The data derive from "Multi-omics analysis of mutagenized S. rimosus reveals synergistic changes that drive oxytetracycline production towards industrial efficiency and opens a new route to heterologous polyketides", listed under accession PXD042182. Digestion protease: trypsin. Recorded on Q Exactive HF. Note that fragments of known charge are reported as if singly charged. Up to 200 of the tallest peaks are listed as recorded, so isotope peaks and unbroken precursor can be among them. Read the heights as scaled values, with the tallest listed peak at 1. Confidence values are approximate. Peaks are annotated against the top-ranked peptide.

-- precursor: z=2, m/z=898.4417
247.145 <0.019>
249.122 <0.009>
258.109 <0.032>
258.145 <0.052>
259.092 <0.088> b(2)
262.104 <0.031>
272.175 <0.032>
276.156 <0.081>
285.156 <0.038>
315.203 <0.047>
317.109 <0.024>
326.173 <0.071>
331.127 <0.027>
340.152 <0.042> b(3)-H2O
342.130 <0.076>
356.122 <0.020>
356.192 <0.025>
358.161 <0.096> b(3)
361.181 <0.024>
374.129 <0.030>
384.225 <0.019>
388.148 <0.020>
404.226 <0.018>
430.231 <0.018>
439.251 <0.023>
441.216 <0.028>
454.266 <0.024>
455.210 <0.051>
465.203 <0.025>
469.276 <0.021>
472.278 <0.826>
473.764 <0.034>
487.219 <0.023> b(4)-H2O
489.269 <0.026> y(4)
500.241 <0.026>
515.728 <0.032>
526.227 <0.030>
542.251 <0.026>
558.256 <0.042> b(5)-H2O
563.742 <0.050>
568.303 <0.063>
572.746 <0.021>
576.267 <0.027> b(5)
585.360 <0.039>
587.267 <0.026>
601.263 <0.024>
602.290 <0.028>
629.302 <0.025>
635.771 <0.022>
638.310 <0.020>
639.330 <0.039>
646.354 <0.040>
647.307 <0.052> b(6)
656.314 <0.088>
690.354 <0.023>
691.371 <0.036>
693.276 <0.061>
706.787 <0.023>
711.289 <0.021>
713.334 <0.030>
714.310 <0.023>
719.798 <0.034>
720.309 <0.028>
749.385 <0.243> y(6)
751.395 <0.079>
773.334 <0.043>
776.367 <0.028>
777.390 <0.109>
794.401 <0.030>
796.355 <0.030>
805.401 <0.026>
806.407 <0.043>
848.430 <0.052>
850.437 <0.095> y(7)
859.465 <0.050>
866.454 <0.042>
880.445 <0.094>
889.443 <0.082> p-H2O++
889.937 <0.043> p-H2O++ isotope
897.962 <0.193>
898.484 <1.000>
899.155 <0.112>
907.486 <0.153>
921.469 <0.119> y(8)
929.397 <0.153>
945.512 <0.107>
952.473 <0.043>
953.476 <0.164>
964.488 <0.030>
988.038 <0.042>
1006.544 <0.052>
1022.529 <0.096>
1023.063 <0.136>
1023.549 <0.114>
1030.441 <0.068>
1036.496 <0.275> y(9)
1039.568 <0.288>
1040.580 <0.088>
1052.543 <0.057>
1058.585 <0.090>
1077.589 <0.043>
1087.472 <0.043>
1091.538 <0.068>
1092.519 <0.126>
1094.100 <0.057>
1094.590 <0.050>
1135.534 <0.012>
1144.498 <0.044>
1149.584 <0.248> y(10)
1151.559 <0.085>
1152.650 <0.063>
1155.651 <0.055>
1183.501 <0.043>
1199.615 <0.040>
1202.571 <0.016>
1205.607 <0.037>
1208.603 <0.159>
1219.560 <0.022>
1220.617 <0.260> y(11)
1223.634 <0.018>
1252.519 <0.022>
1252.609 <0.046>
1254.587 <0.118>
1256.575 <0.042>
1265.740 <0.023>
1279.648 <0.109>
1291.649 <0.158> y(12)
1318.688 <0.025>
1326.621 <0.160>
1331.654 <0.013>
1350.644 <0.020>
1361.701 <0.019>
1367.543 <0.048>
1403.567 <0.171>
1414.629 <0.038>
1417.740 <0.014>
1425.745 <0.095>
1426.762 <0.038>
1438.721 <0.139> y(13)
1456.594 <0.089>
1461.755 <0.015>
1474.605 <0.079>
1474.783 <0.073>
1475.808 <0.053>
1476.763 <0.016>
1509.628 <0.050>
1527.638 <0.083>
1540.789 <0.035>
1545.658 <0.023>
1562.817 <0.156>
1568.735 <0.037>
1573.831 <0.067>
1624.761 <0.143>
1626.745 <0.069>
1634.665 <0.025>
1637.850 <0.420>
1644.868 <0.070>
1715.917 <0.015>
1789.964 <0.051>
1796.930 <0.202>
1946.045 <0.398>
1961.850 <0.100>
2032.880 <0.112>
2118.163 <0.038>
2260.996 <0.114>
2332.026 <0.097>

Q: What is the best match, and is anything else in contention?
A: EEVFAALDATPYDQVK
Posterior probability: 0.99

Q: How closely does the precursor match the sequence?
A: Since the calculated m/z is 898.4411, the error works out to +0.7 ppm.

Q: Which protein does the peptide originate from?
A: Uracil-DNA glycosylase (ung2, A0ABY3ZB94), residues 43 to 58.

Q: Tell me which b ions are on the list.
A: b2, b3, b5 and b6.